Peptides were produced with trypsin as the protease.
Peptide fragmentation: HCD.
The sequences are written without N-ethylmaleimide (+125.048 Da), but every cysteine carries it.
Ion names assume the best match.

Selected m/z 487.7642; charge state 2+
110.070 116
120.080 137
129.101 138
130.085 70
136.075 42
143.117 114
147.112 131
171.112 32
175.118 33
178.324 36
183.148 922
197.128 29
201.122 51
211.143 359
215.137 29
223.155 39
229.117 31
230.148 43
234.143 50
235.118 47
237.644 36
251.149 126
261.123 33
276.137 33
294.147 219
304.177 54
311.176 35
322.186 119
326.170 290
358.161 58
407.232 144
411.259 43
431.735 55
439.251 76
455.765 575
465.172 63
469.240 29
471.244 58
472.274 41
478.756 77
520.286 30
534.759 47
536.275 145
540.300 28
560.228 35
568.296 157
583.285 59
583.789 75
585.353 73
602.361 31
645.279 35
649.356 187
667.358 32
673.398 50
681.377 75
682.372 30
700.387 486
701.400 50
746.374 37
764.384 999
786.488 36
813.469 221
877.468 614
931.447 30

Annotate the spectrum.
147.11 is y1 +K, 294.15 is y2 +M[+15.9949], 407.23 is y3 +I, 536.28 is y4 +E, 649.36 is y5 +I, 764.38 is y6 +D, 877.47 is y7 +L, 211.14 is b2 +PL, 326.17 is b3 +D, 439.25 is b4 +I, 568.30 is b5 +E, 681.38 is b6 +I, 129.10 is y1-18, 130.09 is y1-17, 230.15 is y2-64, 276.14 is y2-18, 472.27 is y4-64, 700.39 is y6-64, 746.37 is y6-18, 813.47 is y7-64, 183.15 is a2, 411.26 is a4, 540.30 is a5, 455.77 is prec-64^2+, 478.76 is prec-18^2+, 201.12 is internal LD-28, 229.12 is internal LD, 358.16 is internal DIE, 471.24 is internal LDIE

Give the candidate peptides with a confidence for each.
PLDIEIM[+15.9949]K 0.99

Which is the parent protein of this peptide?
BY PROTMAP: gi|342321243|gb|EGU13177.1| Septin [Rhodotorula glutinis ATCC 204091] (FGENESH: predicted gene_9.469, A0A0K3CKP7, Rhodotorula toruloides), residues 745 to 752 (shared; other genes: 3).

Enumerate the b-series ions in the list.
b2, b3, b4, b5 and b6.

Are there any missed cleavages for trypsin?
No site was missed.